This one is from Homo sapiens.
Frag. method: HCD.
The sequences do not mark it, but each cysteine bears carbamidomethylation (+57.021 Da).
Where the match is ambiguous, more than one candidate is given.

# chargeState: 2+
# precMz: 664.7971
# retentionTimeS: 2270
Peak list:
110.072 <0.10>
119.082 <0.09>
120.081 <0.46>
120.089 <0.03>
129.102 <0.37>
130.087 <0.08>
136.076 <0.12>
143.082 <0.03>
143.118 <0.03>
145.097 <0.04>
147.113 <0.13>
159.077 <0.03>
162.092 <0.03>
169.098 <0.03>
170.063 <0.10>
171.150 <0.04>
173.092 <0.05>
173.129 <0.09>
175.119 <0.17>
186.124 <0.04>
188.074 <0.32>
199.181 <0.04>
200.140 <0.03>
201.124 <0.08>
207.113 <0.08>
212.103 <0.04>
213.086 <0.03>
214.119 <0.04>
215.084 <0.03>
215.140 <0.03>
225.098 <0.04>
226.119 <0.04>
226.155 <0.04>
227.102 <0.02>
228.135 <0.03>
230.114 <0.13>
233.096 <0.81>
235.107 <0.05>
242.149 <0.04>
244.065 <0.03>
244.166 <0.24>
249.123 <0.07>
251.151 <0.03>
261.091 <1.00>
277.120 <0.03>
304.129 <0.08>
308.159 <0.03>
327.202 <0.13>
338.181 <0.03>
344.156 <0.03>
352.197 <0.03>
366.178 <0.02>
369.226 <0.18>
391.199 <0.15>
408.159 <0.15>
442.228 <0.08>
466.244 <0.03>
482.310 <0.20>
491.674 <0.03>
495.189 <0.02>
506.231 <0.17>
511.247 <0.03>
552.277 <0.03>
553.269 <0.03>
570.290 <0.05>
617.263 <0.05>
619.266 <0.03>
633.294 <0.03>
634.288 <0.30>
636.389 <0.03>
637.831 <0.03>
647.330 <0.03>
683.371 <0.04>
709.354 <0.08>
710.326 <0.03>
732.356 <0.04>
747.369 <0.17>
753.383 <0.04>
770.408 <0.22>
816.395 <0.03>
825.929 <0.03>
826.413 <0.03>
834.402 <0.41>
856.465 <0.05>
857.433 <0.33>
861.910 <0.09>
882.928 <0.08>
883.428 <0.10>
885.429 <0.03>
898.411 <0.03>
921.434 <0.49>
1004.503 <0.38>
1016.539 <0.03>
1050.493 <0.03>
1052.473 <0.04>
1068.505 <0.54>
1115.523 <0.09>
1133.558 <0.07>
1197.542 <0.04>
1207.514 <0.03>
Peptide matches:
#1 MEFSSLQDM(ox)PK 99%
PTMs: oxidation on M9
Theoretical neutral mass: 1327.5788 Da
Mass error: +0.6 ppm
Species: Homo sapiens
Order taken from the database: none
Peak labels: y1 147.113, y2 244.166, y3 391.199, y4 506.231, y5 634.288, y6 747.369, y7 834.402, y8 921.434, y9 1068.505, y10 1197.542, b2 261.091, b3 408.159, b4 495.189, y1-H2O 129.102, y1-NH3 130.087, y2-H2O 226.155, y3-CH4SO 327.202, y4-CH4SO 442.228, y5-CH4SO 570.290, y5-NH3 617.263, y6-CH4SO 683.371, y7-CH4SO 770.408, y7-H2O 816.395, y8-CH4SO 857.433, y9-CH4SO 1004.503, y9-H2O 1050.493, a2 233.096, int. SL-CO 173.129, int. SL 201.124, int. FS-CO 207.113, int. FS 235.107, int. LQ 242.149, int. EF-CO 249.123, int. EF 277.120, imm. F 120.081